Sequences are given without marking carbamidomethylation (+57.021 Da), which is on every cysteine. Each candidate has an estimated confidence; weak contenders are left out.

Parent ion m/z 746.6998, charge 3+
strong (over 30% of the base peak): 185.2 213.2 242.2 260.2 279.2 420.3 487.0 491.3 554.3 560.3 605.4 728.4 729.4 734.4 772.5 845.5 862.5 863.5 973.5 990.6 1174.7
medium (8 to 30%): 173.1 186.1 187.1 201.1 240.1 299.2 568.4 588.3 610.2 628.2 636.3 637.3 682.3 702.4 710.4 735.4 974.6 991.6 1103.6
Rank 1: VLGGASTADYEALQQENACLK
Estimated probability: 99%
Modifications: only the fixed ones
Elemental formula: C94H152N26O35S
Theoretical neutral mass: 2237.0634 Da
Mass error: +6.3 ppm
Share of listed intensity explained: 64%
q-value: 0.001
Taxon: Trypanosoma brucei
Neutral mass: 2237.078 Da
Marked peaks:
  185.2 a2+
  213.2 b2+
  242.2 a3+ or y2-H2O+
  260.2 y2+
  299.2 a4+
  420.3 y3+
  491.3 y4+
  568.4 b7-H2O+ or b12++
  588.3 y10++ or y5-NH3+
  605.4 y5+
  734.4 y6+
  735.4 y6+ 13C
  772.5 b9+
  845.5 y7-NH3+
  862.5 y7+
  863.5 y7+ 13C
  973.5 y8-NH3+
  974.6 y8-NH3+ 13C
  990.6 y8+
  991.6 y8+ 13C
  1103.6 y9+
  1174.7 y10+

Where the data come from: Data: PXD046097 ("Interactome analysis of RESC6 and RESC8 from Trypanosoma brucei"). Taxon: Trypanosoma brucei. The sample: strain: procyclic form 29-13; material: mitochondrial extract; extract: streptavidin pulldown of biotinylated proteins; genotype: RESC8-TurboID, RESC14 RNAi. The proteins were cleaved with trypsin. Precursors were fragmented using HCD; instrument: Orbitrap Fusion Lumos. Expect fragment mass errors of up to 0.5 m/z.